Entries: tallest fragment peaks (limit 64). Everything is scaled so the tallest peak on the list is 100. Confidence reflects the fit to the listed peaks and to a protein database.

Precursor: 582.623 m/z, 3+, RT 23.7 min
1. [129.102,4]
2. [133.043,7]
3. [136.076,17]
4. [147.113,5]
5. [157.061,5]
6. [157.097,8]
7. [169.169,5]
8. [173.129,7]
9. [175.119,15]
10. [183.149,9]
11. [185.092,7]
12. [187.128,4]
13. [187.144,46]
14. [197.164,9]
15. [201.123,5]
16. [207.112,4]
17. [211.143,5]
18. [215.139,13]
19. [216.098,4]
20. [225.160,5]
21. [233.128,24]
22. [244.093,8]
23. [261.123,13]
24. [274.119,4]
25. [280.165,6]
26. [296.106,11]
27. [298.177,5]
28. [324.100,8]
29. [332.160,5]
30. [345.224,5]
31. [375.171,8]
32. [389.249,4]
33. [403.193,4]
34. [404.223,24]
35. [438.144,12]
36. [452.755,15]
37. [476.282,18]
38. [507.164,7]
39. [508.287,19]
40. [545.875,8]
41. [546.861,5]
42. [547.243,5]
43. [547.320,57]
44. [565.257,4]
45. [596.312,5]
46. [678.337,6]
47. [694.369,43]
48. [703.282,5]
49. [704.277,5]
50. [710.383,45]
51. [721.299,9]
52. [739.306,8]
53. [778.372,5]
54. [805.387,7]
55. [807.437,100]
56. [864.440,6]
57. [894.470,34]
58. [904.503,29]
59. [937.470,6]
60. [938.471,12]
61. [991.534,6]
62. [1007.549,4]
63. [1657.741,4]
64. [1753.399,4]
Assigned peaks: 807.437 -> y7; 547.320 -> y5; 187.144 -> a2; 710.383 -> y6; 894.470 -> y8; 233.128 -> internal PY-CO; 404.223 -> y7^2; 476.282 -> y4; 136.076 -> Y immonium; 175.119 -> y1; 261.123 -> internal PY; 215.139 -> b2; 438.144 -> internal C[+57.0215]YN; 296.106 -> internal C[+57.0215]Y-CO; 721.299 -> b6-H2O; 739.306 -> b6; 375.171 -> b3; 324.100 -> internal C[+57.0215]Y; 157.097 -> internal SP-CO; 185.092 -> internal SP; 173.129 -> internal SL-CO; 133.043 -> C(cam) immonium; 280.165 -> internal LSP-H2O; 332.160 -> internal PYA; 201.123 -> internal SL; 298.177 -> internal LSP; 1007.549 -> y9; 389.249 -> y3
What it could be:
  TIC[+57.0215]YNSLSPYASTIR (99%)
Calculated mass: 1744.8454 Da
Backbone bonds with an ion: 10 of 14
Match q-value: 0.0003
Measured neutral mass: 1744.847 Da
Order not shown by the fragments: T1-I2, Y4-S6, T13-I14

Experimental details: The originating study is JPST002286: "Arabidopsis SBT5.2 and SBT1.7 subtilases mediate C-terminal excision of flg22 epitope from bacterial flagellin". The study sought Arabidopsis apoplastic proteases that cleave bacterial flagellin at the C-terminus of the flg22 epitope. Proteins secreted into submerged culture medium were separated by native two-dimensional electrophoresis, active gel pieces were found with a fluorescence-quenching substrate and identified by in-gel digestion proteomics. Flagellin digests made with medium from wild-type and subtilase mutant plants were compared, and the leaf apoplast proteome was compared with the submerged culture medium proteome. Proteins were digested with trypsin. Instrument: Q Exactive; fragmentation: HCD.